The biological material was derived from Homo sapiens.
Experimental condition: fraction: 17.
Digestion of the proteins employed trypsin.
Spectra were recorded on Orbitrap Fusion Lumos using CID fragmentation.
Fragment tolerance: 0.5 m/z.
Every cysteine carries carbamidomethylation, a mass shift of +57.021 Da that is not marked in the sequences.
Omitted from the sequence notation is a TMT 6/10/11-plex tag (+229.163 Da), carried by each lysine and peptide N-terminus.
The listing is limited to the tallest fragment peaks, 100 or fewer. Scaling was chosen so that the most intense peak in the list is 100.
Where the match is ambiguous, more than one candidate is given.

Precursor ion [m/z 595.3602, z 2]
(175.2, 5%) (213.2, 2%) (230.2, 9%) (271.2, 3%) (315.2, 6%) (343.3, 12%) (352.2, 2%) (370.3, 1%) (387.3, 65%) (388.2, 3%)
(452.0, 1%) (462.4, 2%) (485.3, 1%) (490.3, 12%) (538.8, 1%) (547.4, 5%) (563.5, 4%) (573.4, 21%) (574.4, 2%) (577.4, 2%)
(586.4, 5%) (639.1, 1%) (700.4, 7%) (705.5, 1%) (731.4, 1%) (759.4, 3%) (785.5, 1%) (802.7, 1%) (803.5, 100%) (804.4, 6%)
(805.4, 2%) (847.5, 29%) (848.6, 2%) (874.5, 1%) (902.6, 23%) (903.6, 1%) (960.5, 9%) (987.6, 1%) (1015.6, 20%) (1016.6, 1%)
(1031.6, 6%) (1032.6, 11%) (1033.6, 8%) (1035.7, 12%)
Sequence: LFTPDVIR
How sure: 0.80
Annotation: 175.2 y1+; 271.2 y2-NH3+; 315.2 a1+; 343.3 b1+; 387.3 y3+; 388.2 y3+ 13C; 462.4 a2+; 490.3 b2+; 563.5 a3+; 573.4 b3-H2O+; 586.4 parent-H2O++; 700.4 y6+; 785.5 b5-H2O+; 803.5 b5+; 804.4 b5+ 13C; 847.5 y7+; 848.6 y7+ 13C; 902.6 b6+; 903.6 b6+ 13C; 1015.6 b7+; 1016.6 b7+ 13C